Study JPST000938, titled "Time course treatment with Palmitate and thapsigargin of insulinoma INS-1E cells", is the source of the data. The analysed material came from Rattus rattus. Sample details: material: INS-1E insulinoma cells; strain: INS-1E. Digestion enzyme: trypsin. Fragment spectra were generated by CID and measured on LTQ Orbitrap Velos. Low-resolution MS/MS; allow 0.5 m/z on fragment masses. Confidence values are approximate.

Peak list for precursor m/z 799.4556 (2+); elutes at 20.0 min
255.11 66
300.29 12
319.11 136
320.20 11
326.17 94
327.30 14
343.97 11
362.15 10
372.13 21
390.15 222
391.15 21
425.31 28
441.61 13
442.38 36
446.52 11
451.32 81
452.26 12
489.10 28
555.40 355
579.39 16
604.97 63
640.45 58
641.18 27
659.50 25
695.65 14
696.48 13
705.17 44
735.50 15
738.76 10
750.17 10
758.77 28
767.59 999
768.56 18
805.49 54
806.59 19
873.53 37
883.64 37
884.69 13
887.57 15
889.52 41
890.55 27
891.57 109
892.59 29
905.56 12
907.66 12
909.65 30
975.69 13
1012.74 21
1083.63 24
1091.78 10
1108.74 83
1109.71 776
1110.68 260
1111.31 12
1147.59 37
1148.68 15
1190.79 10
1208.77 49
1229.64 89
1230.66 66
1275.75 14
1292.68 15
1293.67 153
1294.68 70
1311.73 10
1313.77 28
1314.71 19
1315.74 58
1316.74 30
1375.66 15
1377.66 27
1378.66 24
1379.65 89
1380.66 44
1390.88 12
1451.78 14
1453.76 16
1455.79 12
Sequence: (ac)-M(ox)EAVPEK(itraq8)K(itraq8)
How sure: high
Chemical formula: C56[13C]14H120N16[15N]2O21S | Theoretical neutral mass: 1596.9007 Da | Error: -2.5 ppm | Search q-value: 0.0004 | Precursor neutral mass: 1596.897 Da
Marked peaks: 1109.71 y_4, 555.40 y_4++, 1110.68 y_4 13C, 390.15 b_3, 319.11 b_2, 451.32 y_1, 604.97 y_5++, 640.45 y_6++, 1208.77 y_5, 705.17 y_7++, 1147.59 b_7, 883.64 y_2, 489.10 b_4, 372.13 b_3-H2O, 1012.74 y_3, 391.15 b_3 13C, 1148.68 b_7 13C, 884.69 y_2 13C, 452.26 y_1 13C